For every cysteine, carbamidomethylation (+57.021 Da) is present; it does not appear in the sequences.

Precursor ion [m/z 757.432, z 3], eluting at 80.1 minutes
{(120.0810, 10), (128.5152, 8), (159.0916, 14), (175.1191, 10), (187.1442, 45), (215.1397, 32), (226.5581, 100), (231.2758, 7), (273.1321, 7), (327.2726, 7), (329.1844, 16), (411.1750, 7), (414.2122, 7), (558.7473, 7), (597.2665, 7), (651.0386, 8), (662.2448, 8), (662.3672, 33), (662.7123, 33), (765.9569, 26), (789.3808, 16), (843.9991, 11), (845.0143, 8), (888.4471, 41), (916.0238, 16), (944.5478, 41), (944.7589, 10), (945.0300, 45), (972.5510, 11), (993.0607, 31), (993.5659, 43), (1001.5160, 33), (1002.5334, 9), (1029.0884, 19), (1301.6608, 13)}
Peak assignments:
m/z 175.1191: y1
m/z 187.1442: a2
m/z 215.1397: b2
m/z 765.9569: y15^2
m/z 843.9991: y17^2
m/z 916.0238: y19^2
m/z 944.5478: y20^2
m/z 993.0607: y21^2
m/z 993.5659: y21^2+i
Peptide candidates:
1) TLAPGGSGVSSGVITIASLASLRR, 0.90
Monoisotopic mass: 2269.2754 Da
Explained intensity: 35%
Cleavages seen: 7 of 23
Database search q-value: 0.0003
From protein: NAD-binding protein (FOMPIDRAFT_152453, S8DQE6)
Further peaks fit a co-eluting peptide: TINWLVDDAEIAR (2+, m/z 758.39): b3 329.1844, y7 789.3808, y8 888.4471, y11 1301.6608

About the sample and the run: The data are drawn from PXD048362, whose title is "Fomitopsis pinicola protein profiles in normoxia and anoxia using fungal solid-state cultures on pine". Sample species: Fomitopsis pinicola. Proteolysis: trypsin. Tandem mass spectra were obtained on Orbitrap Exploris 480.